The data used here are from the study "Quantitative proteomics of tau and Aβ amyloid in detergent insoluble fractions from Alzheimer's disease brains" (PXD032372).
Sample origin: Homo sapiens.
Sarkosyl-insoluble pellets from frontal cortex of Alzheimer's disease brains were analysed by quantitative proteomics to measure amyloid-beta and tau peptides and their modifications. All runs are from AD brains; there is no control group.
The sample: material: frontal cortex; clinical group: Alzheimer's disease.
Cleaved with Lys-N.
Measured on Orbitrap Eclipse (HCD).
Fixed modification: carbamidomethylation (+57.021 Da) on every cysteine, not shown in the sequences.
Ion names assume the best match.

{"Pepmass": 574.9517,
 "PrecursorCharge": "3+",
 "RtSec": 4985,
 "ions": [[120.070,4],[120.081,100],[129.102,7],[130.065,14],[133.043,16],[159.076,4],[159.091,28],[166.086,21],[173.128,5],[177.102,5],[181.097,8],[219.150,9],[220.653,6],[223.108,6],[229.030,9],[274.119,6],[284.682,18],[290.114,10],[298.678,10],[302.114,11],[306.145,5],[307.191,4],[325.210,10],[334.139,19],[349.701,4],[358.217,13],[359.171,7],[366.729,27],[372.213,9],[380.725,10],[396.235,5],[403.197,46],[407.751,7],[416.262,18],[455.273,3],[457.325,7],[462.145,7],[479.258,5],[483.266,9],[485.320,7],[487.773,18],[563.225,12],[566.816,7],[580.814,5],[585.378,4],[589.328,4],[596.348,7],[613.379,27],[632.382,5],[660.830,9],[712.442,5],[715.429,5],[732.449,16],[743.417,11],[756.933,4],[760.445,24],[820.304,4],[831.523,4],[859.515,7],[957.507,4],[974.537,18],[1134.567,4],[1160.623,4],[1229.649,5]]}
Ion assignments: [(120.081, "F immonium"), (403.197, "y(4)"), (159.091, "W immonium"), (613.379, "b(5)"), (760.445, "b(6)"), (166.086, "y(1)"), (487.773, "b(8)²⁺"), (974.537, "b(8)"), (133.043, "C(cam) immonium"), (732.449, "a(6)"), (563.225, "y(5)"), (743.417, "b(6)-NH3"), (302.114, "int DW"), (380.725, "b(6)²⁺"), (298.678, "b(5)-NH3²⁺"), (660.830, "b(10)²⁺"), (372.213, "b(6)-NH3²⁺"), (181.097, "int PT[Dehydrated]"), (596.348, "b(5)-NH3"), (457.325, "a(4)"), (485.320, "b(4)"), (462.145, "int DWC"), (859.515, "b(7)"), (274.119, "int DW-CO"), (223.108, "y(2)"), (580.814, "b(9)²⁺"), (306.145, "y(3)"), (479.258, "b(8)-NH3²⁺"), (1160.623, "b(9)"), (957.507, "b(8)-NH3"), (831.523, "a(7)"), (307.191, "b(5)²⁺")]
Proposed peptide: KRSIQFVDWCPT[Dehydrated]GF
Chance of being right: 0.90
Explained intensity: 64%
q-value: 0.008